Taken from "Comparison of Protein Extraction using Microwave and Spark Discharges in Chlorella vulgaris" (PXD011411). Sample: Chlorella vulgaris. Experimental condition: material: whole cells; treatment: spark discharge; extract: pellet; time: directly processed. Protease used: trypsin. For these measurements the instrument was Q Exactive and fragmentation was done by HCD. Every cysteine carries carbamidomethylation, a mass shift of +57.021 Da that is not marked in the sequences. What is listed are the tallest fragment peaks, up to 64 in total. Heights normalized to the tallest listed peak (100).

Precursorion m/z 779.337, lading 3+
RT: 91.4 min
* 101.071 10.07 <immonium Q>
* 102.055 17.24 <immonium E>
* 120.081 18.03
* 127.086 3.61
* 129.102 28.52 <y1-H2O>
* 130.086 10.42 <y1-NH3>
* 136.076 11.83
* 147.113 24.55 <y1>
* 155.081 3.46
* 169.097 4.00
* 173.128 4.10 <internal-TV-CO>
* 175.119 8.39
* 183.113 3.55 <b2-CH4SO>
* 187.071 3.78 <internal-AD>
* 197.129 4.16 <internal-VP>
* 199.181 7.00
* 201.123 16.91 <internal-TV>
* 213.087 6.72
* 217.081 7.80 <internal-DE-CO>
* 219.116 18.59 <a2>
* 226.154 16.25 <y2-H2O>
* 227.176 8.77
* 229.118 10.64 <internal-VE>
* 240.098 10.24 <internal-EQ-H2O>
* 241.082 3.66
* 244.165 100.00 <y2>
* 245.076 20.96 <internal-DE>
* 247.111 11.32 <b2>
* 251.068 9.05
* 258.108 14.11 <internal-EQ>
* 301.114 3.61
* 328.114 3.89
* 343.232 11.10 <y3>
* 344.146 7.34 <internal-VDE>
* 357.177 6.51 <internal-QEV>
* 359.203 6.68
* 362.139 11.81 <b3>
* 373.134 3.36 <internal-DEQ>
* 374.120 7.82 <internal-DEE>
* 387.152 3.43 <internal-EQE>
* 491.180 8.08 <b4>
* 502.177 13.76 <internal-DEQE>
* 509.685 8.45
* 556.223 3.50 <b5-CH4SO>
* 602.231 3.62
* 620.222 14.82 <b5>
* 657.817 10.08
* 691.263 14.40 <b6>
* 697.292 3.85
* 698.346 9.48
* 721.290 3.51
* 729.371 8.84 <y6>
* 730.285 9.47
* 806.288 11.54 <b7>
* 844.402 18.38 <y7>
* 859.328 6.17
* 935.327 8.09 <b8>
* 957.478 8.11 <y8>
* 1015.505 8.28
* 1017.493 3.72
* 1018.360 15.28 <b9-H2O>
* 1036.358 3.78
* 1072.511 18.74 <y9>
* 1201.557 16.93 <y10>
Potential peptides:
#1 M[Oxidation]VDEEADETVEDLDEQEVPK, very high, 99%
Elemental formula: C95H150N22O44S; Intensity explained: 76%; Backbone bonds with an ion: 15 of 19; Species: Chlorella vulgaris; Order not fixed by the main ion series: M1-V2, T9-V10, E15-E17